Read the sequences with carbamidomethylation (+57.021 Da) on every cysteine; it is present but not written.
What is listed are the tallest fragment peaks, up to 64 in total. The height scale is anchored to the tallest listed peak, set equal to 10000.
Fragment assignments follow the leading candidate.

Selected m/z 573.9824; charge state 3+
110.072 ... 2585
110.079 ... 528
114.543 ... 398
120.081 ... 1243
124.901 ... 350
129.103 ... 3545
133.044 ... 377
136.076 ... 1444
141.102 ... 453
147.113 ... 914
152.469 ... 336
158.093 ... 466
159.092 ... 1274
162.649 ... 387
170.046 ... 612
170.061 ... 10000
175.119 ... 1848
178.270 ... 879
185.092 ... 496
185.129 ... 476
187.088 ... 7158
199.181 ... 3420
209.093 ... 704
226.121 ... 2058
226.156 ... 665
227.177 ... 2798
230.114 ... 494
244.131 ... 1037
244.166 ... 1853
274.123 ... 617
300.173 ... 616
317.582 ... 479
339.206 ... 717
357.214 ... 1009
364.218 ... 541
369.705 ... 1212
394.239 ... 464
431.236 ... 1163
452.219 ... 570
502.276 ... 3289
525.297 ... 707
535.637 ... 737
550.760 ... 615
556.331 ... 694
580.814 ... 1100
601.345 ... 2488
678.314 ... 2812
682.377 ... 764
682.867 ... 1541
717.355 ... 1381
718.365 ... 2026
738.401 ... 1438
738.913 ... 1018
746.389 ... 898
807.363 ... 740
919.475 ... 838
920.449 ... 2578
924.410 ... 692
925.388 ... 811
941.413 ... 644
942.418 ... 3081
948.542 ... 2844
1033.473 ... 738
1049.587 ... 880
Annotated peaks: {"175.119": "y1 +R", "431.236": "y4 +AAN", "502.276": "y5 +A", "601.345": "y6 +V", "738.401": "y7 +H", "369.705": "y7^2+", "948.542": "y9 +PL", "1049.587": "y10 +T", "525.297": "y10^2+", "682.377": "y12^2+ +WQ", "738.913": "y13^2+ +L", "535.637": "y14^3+ +K", "244.131": "b2 +DK", "357.214": "b3 +L", "158.093": "y1-NH3", "580.814": "y11-NH3^2+", "226.121": "b2-H2O", "339.206": "b3-H2O", "556.331": "KLWQ internal", "110.072": "imm H", "159.092": "imm W"}
Putative IDs:
#1 DKLWQTPLHVAAANR (secure)
Formula: C77H122N24O21 | Theoretical neutral mass: 1718.9216 Da | Precursor mass error: +2.2 ppm | Explained intensity: 32% | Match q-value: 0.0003 | Species: Homo sapiens | Neutral mass: 1718.925 Da | Residues the ladder does not order: W4-Q5, P7-L8, A12-N14

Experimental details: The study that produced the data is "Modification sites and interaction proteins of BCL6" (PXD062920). Source species: Homo sapiens. Sample details: material: BCL6 immunocomplex gel band; extract: BCL6 immunoprecipitation, in-gel trypsin digest; treatment: bait: BCL6. Proteolysis was carried out with trypsin. Spectra were recorded on Orbitrap Fusion Lumos using HCD fragmentation.